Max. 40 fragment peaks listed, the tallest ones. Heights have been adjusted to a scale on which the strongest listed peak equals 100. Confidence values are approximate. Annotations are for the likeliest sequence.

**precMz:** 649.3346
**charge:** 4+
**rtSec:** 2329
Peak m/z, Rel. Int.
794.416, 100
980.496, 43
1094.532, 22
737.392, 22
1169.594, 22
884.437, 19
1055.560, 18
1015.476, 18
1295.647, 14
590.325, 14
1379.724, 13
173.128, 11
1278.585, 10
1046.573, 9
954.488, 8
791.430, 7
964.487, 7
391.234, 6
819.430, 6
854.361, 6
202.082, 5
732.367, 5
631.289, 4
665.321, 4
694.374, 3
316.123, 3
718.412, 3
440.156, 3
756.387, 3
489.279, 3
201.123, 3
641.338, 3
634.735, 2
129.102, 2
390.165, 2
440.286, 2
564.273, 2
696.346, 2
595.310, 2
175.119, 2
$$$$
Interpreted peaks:
391.234: y3 +PFK
791.430: y7
954.488: y8 +Y
1055.560: y9 +T
1169.594: y10 +N
1379.724: y12 +PL
201.123: b2 +TV
129.102: y1-18
173.128: a2
440.286: internal-PTKL
Ranking:
#1 TVPTKLEEGEMPLNTYSNKAPFK | 90%
Error: -0.2 ppm | Intensity explained: 21% | Bonds covered: 7 of 22 | Measured neutral mass: 2593.309 Da | Order not shown by the fragments: T1-V2, P3-M11, P12-L13, S17-A20, P21-K23
Probably co-isolated: SNNWGFTNLSR (2+, m/z 648.31): y1 175.119, b2 202.082, b3 316.123, y4 489.279, y5 590.325, y6 737.392, y7 794.416, y8 980.496, y9 1094.532

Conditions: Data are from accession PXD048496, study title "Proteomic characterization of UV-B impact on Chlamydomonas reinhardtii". Sample organism: Chlamydomonas reinhardtii. The study examines how UV-B exposure changes the proteome of the green alga Chlamydomonas reinhardtii, with attention to photoprotection and light-harvesting complex proteins. Cells were exposed to UV-B or kept under a UV-B-blocking filter, both under dim white light, for 16 h, in three biological replicates each. Digestion was done with trypsin. Acquisition instrument: Q Exactive HF.